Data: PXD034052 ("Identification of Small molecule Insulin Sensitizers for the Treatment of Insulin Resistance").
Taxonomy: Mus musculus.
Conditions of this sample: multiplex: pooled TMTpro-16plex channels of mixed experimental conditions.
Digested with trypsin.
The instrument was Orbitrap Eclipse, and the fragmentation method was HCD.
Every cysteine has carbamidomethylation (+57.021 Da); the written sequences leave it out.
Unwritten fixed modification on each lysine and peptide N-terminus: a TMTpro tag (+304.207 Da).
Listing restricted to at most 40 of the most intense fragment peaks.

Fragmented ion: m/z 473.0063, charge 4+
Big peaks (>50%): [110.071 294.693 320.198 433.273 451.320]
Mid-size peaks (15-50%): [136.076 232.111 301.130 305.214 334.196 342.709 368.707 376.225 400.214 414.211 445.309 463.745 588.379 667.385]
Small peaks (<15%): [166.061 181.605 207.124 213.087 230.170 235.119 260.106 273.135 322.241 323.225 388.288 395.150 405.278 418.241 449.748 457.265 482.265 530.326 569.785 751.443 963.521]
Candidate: QPHCVPDYHK [confident]
Formula: C72[13C]14H131N19[15N]4O22S | Calculated mass: 1887.9911 Da | Share of listed intensity explained: 72%
Identified fragments: 451.320 is y1 | 433.273 is b1 | 110.071 is immonium H | 294.693 is y2^2 | 414.211 is b4^2 | 305.214 is cleaved tag | 334.196 is b3^2 | 232.111 is internal CV-CO | 463.745 is b5^2 | 376.225 is y3^2 | 588.379 is y2 | 667.385 is b3 | 136.076 is immonium Y | 301.130 is internal YH | 207.124 is internal PH-CO | 482.265 is y5^2 | 235.119 is internal PH | 569.785 is b7^2 | 213.087 is internal PD | 963.521 is y5 | 405.278 is a1 | 273.135 is internal YH-CO | 260.106 is internal CV | 395.150 is internal PHC | 530.326 is b2 | 751.443 is y3